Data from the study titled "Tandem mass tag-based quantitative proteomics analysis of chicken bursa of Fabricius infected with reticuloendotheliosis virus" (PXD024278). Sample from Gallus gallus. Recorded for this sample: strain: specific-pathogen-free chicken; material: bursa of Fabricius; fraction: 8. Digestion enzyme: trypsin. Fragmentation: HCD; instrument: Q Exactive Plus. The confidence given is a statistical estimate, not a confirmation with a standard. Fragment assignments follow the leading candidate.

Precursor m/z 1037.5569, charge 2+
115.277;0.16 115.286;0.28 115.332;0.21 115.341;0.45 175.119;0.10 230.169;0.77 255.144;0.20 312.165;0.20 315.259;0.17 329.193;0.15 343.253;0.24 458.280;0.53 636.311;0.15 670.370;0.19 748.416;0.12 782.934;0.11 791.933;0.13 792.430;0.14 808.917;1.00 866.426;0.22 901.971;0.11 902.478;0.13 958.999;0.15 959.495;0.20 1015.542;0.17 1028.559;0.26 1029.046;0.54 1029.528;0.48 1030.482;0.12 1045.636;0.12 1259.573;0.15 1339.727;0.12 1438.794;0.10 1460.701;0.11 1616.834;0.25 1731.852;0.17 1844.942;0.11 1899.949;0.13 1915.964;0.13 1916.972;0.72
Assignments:
mz,ion
175.119,y1
329.193,y3
636.311,y6
866.426,y8
1259.573,y11
1616.834,y12
808.917,y12(2+)
1731.852,y13
343.253,b1
458.280,b2
1045.636,b5
1339.727,b7
670.370,b7(2+)
1438.794,b8
748.416,b9(2+)
791.933,b10(2+)
901.971,b12(2+)
255.144,y2-NH3
312.165,y3-NH3
782.934,b10-H2O(2+)
315.259,a1
1028.559,p-H2O(2+)
1029.046,p-NH3(2+)
230.169,tag ion
792.430,b10(2+) 13C
902.478,b12(2+) 13C
Proposed sequence: [+229.1629]-IDK[+229.1629]TEYMVGSYGPR, 0.99
Modified residues: a TMT 6/10/11-plex tag on the N-terminus and a TMT 6/10/11-plex tag on K3
Elemental formula: C87[13C]8H150N20[15N]2O27S
Calculated mass: 2073.0971 Da
Cleavages seen: 12 of 13
Precursor neutral mass: 2073.099 Da
Residues whose order the peaks leave open: T4-E5